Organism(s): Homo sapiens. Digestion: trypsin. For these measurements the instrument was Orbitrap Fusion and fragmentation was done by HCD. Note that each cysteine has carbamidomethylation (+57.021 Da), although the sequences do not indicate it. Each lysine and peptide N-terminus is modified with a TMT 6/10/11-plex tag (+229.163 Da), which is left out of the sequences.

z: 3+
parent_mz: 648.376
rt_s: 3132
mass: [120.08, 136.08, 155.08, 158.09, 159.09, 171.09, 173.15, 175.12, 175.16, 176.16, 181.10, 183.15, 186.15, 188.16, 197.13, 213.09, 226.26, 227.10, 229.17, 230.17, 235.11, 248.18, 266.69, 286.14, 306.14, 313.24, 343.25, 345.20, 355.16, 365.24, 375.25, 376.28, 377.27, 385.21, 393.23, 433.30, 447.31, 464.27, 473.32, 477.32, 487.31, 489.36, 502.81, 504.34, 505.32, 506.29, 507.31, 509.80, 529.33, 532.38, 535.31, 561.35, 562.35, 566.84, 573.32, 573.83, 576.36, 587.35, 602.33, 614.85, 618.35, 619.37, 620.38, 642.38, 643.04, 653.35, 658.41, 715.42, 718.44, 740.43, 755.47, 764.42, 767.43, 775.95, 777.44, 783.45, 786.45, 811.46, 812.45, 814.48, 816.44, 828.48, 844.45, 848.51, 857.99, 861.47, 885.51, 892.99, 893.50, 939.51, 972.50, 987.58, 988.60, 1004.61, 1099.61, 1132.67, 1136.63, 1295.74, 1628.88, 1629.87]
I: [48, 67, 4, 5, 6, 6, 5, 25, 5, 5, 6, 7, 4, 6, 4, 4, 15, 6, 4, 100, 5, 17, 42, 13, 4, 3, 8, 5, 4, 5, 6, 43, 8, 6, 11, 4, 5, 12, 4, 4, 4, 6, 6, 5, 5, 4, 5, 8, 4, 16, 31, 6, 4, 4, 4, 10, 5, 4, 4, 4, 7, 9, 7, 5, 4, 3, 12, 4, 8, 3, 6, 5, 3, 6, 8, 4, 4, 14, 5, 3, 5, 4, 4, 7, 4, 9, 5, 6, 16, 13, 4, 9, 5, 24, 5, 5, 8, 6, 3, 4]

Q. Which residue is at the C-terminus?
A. Arginine, written R.

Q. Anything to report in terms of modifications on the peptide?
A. No, nothing to report.

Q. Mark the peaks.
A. 120.08 (imm(F)), 136.08 (imm(Y)), 158.09 (y(1)-NH3), 175.12 (y(1)), 230.17 (whole tag), 266.69 (y(2)++), 365.24 (a(1)), 393.23 (b(1)), 464.27 (b(2)), 502.81 (y(6)++), 507.31 (a(3)), 532.38 (y(2)), 535.31 (b(3)), 566.84 (y(7)++), 740.43 (y(10)++), 767.43 (y(11)-NH3++), 775.95 (y(11)++), 777.44 (y(4)-NH3), 811.46 (b(5)), 939.51 (b(6)), 987.58 (y(6)-NH3), 1004.61 (y(6)), 1132.67 (y(7)), 1295.74 (y(8))

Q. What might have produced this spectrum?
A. {"YAALYQPLFDKR": "99%"}